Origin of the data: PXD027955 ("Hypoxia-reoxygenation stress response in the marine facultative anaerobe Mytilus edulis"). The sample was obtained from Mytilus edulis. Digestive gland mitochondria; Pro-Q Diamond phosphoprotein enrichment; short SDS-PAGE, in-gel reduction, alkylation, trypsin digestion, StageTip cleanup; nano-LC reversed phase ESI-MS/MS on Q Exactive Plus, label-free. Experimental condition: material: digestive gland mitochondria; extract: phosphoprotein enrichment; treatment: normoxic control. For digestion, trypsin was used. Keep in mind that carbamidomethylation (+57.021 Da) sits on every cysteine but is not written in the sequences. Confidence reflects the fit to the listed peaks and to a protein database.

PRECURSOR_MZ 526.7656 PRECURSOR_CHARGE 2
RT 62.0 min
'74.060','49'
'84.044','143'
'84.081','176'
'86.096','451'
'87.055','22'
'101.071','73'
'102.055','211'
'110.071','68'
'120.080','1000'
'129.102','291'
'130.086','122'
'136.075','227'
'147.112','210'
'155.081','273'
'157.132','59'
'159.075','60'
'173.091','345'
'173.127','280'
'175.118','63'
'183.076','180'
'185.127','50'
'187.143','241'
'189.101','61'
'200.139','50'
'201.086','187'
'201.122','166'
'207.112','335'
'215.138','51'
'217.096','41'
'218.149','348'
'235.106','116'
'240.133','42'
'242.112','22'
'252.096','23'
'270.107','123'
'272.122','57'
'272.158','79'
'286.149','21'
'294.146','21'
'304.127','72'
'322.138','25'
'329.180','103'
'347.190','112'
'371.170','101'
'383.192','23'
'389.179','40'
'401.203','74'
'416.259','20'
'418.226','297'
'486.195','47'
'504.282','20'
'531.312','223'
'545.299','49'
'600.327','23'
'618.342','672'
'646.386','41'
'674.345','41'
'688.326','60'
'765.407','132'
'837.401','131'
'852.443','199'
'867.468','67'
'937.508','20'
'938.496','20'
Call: EASFSLAEAK, confident
PTMs: none
Molecular formula: C46H73N11O17
Theoretical neutral mass: 1051.5186 Da
Error: -1.8 ppm
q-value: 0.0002
Protein match: ATPeV1D (MEDL_53094, A0A8S3UEZ0)
Residues: 64-73
Observed mass: 1051.517 Da
Order not shown by the fragments: E1-A2
Explained peaks:
'74.060','49' (none)
'84.044','143' (Imm-E-H2O)
'84.081','176' (Imm-K-NH3)
'86.096','451' (Imm-L/I)
'87.055','22' (none)
'101.071','73' (none)
'102.055','211' (a1)
'110.071','68' (none)
'120.080','1000' (Imm-F)
'129.102','291' (y1-H2O)
'130.086','122' (y1-NH3)
'136.075','227' (none)
'147.112','210' (y1)
'155.081','273' (none)
'157.132','59' (int. LA-CO)
'159.075','60' (int. AS)
'173.091','345' (a2)
'173.127','280' (none)
'175.118','63' (none)
'183.076','180' (b2-H2O)
'185.127','50' (int. LA)
'187.143','241' (none)
'189.101','61' (none)
'200.139','50' (y2-H2O)
'201.086','187' (b2)
'201.122','166' (y2-NH3)
'207.112','335' (int. SF-CO)
'215.138','51' (none)
'217.096','41' (int. SF-H2O)
'218.149','348' (y2)
'235.106','116' (int. SF)
'240.133','42' (none)
'242.112','22' (none)
'252.096','23' (none)
'270.107','123' (b3-H2O)
'272.122','57' (int. AEA)
'272.158','79' (int. SLA)
'286.149','21' (none)
'294.146','21' (none)
'304.127','72' (int. SFS-H2O)
'322.138','25' (int. SFS)
'329.180','103' (y3-H2O)
'347.190','112' (y3)
'371.170','101' (none)
'383.192','23' (none)
'389.179','40' (none)
'401.203','74' (y4-NH3)
'416.259','20' (none)
'418.226','297' (y4)
'486.195','47' (none)
'504.282','20' (none)
'531.312','223' (y5)
'545.299','49' (none)
'600.327','23' (y6-H2O)
'618.342','672' (y6)
'646.386','41' (none)
'674.345','41' (none)
'688.326','60' (b7-H2O)
'765.407','132' (y7)
'837.401','131' (none)
'852.443','199' (y8)
'867.468','67' (none)
'937.508','20' (none)
'938.496','20' (none)